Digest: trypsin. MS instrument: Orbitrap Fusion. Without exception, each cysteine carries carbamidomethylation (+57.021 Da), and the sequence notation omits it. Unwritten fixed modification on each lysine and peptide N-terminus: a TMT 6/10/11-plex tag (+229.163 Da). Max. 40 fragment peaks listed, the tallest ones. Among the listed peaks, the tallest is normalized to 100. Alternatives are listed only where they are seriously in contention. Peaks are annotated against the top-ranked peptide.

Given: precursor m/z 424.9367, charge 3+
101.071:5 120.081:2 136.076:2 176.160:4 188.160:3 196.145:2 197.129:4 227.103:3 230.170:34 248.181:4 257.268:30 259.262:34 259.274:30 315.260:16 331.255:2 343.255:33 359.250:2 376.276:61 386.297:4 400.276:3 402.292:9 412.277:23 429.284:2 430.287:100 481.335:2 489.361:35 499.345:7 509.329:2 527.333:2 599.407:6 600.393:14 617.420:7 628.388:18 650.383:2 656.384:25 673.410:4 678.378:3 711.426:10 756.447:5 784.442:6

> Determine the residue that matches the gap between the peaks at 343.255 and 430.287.
Subtraction gives 87.032, which matches the residue mass of serine (S) (87.032).

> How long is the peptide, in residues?
7 residues long.

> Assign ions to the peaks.
y1 (376.276); y2 (489.361); y3 (617.420); b1 (343.255); b2 (430.287); b4 (656.384); b5 (784.442); y1-17 (359.250); y3-18 (599.407); y3-17 (600.393); b2-18 (412.277); b3-18 (509.329); a1 (315.260); a2 (402.292); a3 (499.345); a4 (628.388); a5 (756.447); internal PE (227.103); imm Q (101.071); cleaved tag (230.170)

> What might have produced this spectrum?
ISPEQLK
Chance of being right: 0.95
Not ruled out: n/a

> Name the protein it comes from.
Aspartate aminotransferase (aspB, P53001), residues 151 to 157.

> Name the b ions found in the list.
b1, b2, b4 and b5.